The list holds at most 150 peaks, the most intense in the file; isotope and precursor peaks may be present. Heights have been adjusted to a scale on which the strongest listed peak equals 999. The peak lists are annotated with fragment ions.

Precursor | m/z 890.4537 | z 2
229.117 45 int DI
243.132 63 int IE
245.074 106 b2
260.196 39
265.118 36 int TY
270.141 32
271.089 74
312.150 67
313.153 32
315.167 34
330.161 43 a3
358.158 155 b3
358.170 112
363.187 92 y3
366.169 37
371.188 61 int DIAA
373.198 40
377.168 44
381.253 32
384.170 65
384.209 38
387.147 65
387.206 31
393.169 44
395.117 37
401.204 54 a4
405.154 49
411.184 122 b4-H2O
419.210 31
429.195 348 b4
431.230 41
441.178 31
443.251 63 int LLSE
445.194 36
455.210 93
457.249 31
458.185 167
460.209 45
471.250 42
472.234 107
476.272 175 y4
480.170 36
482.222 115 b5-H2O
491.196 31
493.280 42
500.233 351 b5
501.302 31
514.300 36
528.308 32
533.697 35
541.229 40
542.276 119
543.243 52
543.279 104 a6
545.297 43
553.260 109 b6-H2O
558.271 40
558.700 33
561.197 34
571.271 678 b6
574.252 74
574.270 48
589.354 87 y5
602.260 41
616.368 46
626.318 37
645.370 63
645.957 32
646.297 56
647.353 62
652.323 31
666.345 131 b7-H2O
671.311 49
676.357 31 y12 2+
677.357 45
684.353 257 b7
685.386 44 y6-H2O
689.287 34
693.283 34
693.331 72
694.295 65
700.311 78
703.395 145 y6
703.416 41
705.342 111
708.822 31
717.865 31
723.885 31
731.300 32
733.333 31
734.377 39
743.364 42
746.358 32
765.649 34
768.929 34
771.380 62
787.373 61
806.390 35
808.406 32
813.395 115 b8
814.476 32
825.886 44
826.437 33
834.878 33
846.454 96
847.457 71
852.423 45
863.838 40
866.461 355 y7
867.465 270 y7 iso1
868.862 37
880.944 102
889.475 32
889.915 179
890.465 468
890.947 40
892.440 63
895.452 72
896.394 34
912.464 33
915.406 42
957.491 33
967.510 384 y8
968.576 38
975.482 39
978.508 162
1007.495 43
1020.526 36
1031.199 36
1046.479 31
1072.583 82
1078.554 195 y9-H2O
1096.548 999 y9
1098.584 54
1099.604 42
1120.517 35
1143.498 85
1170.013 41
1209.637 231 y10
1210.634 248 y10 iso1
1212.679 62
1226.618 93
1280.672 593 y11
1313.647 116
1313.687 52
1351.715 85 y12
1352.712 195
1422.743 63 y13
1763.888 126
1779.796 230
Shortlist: {"EDIAAAIETYNLLSEK": "confident, 99%"}
PTMs: none
Molecular formula: C78H126N18O29
Share of listed intensity explained: 51%
Bond coverage: 12 of 15

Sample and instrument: Digestion: trypsin. Run on timsTOF Pro.